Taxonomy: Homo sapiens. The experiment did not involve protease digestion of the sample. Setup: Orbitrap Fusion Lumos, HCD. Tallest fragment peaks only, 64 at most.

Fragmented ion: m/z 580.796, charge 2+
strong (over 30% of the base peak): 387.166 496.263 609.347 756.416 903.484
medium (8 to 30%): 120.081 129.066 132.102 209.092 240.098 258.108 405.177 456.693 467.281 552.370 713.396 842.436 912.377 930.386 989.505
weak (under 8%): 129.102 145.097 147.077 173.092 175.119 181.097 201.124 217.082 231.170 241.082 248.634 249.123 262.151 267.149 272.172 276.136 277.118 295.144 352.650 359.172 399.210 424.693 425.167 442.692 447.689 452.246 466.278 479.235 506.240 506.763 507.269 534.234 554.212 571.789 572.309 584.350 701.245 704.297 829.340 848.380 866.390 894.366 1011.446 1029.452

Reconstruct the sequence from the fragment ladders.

At charge 2+, a precursor m/z of 580.796 gives a neutral mass of 1159.577 Da.

y ladder as read from the C-terminus, with water plus a proton (19.018) as the base:
y1 175.119: +156.101 = R
y2 262.151: +87.032 = S
y3 399.210: +137.059 = H
y4 496.263: +97.053 = P
y5 609.347: +113.084 = L/I
y6 756.416: +147.069 = F
y7 903.484: +147.068 = F
Between the last y ion and the whole peptide (MH+): 257.10 = a mass that would fit A + W, or E + Q

b ladder, starting at 1.007 for a proton, read from the N-terminus:
b2 258.108: +257.101 = a mass that would fit A + W, or E + Q
b3 405.177: +147.069 = F

Combined: <257.101>FFLPHSR. These steps give only the mass of each gap. L is written for L/I.

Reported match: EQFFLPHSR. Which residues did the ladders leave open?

257.101: EQ, 257.101 by calculation
Total: 1159.577 Da calculated, 1159.577 Da from the precursor.

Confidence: 0.99
Explained peaks: 120.08 immonium F, 175.12 y1+, 240.10 b2-H2O+, 241.08 b2-NH3+, 248.63 y4++, 258.11 b2+, 262.15 y2+, 267.15 internal FF-CO, 276.14 internal QF, 295.14 internal FF, 387.17 b3-H2O+, 399.21 y3+, 405.18 b3+, 452.25 y7++, 479.24 y4-NH3+, 496.26 y4+, 507.27 y8-H2O++, 534.23 b4-H2O+, 571.79 precursor-H2O++, 609.35 y5+, 756.42 y6+, 903.48 y7+